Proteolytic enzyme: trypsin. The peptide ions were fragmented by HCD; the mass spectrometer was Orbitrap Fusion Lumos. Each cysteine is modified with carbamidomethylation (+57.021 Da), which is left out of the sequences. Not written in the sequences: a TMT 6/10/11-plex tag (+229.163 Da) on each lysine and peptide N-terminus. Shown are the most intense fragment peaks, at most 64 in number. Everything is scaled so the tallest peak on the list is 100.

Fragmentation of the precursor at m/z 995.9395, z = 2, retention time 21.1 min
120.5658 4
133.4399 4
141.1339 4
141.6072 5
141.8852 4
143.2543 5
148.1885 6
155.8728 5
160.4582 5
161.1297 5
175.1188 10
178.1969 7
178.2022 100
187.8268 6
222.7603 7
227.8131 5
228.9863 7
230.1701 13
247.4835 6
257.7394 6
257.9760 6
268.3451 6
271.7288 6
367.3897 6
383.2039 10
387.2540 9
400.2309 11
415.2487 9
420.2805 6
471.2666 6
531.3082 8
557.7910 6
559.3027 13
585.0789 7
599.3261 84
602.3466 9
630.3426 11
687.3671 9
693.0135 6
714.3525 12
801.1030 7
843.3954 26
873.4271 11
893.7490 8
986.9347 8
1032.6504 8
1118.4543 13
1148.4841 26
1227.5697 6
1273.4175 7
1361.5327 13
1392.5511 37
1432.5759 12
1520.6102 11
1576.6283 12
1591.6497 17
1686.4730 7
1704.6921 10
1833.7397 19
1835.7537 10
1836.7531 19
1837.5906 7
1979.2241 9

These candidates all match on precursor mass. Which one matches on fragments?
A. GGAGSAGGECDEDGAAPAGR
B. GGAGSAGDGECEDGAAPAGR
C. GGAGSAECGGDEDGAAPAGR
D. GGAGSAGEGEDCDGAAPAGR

Option A. Series b and y, matched ions: 20 for A, 18 for B, 17 for C and 18 for D.

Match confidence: confident
Assignments: {"175.1188": "y1", "230.1701": "tag ion", "383.2039": "y4-NH3", "387.2540": "a3", "400.2309": "y4", "415.2487": "b3", "471.2666": "y5", "531.3082": "a5", "559.3027": "b5", "599.3261": "y7", "602.3466": "a6", "630.3426": "b6", "687.3671": "b7", "714.3525": "y8", "843.3954": "y9", "873.4271": "b9", "986.9347": "precursor-H2O++", "1118.4543": "y11", "1148.4841": "b11", "1361.5327": "y14", "1392.5511": "b13", "1432.5759": "y15", "1520.6102": "b15", "1576.6283": "y17", "1591.6497": "b16", "1704.6921": "y19"}